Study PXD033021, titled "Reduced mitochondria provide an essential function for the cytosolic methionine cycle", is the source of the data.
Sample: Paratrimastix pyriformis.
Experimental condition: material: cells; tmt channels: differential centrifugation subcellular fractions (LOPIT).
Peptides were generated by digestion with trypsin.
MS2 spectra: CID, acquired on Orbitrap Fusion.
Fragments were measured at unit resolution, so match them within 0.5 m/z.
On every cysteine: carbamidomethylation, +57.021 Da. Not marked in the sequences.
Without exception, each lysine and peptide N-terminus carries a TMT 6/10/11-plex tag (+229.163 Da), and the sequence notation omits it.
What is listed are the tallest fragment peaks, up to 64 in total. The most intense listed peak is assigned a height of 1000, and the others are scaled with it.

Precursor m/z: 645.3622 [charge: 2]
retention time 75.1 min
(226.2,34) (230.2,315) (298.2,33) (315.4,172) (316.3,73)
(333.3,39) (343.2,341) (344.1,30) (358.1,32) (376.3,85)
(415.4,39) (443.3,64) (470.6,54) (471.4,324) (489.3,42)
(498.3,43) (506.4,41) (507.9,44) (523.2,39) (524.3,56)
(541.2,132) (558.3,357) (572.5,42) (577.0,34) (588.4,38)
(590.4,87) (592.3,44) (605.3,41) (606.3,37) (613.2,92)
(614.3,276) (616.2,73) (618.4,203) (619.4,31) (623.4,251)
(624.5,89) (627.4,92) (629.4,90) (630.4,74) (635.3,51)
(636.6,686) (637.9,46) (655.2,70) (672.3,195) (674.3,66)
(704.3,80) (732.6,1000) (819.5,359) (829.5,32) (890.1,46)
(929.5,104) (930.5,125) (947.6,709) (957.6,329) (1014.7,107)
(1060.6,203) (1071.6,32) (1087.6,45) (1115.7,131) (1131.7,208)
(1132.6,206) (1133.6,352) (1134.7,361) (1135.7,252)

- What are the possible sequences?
  1. LQFNPQGTR | almost certain, 99%

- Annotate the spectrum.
  315.4 -> a1+ | 333.3 -> y3+ | 343.2 -> b1+ | 471.4 -> b2+ | 541.2 -> y5-NH3+ | 558.3 -> y5+ | 590.4 -> a3+ | 618.4 -> b3+ | 619.4 -> b3+ isotope | 636.6 -> precursor-H2O++ | 672.3 -> y6+ | 732.6 -> b4+ | 819.5 -> y7+ | 829.5 -> b5+ | 929.5 -> y8-H2O+ or a6+ | 930.5 -> y8-NH3+ | 947.6 -> y8+ | 957.6 -> b6+ | 1014.7 -> b7+ | 1115.7 -> b8+

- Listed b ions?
  b1, b2, b3, b4, b5, b6, b7 and b8.

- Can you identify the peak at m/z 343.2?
  For m/z 343.2, the assignment is b1+: the first residue (L), charge 1+.